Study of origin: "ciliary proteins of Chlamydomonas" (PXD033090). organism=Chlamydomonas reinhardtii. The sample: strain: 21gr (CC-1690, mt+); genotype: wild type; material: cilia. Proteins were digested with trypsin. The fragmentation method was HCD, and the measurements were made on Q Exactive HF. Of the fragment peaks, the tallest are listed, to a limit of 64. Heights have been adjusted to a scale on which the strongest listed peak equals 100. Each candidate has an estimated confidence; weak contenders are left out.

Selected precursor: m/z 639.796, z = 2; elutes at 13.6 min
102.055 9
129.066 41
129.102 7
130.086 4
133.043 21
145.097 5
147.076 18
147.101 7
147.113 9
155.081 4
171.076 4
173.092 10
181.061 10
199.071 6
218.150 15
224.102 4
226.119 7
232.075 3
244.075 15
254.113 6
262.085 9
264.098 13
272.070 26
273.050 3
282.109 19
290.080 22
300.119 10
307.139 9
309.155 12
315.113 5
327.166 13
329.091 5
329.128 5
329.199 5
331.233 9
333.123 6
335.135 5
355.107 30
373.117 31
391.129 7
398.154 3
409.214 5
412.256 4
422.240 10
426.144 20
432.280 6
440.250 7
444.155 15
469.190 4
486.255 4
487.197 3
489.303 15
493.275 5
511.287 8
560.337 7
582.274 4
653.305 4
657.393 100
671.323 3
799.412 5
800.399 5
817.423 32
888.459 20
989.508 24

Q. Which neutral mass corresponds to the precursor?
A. M = (m/z − 1.00728) × 2 = 1277.577 Da.

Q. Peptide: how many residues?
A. The peptide is 12 residues long.

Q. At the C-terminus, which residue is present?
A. Residue: lysine (K).

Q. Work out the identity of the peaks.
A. y1+ +K 147.113, y2+ +A 218.150, y3+ +I 331.233, y4+ +T 432.280, y5+ +G 489.303, y6+ +A 560.337, y7+ +P 657.393, y7++ 329.199, y8+ +C(cam) 817.423, y8++ 409.214, y9+ +A 888.459, y10+ +T 989.508, b2+ +EC(cam) 290.080, b3+ +T 391.129, y1-H2O+ 129.102, y1-NH3+ 130.086, y8-H2O+ 799.412, y8-NH3+ 800.399, y10-H2O++ 486.255, b2-H2O+ 272.070, b3-H2O+ 373.117, b4-H2O+ 444.155, a1+ 102.055, a2+ 262.085, AG internal 129.066, TA-CO internal 145.097, TA-H2O internal 155.081, TA internal 173.092, PAG internal 226.119, AC(cam) internal 232.075, C(cam)TA-H2O internal 315.113, PAGT internal 327.166, AC(cam)P internal 329.128, C(cam)TA internal 333.123, PAGTI internal 440.250, PAGTIA internal 511.287, immonium C(cam) 133.043

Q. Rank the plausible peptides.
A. EC(cam)TAC(cam)PAGTIAK - 99%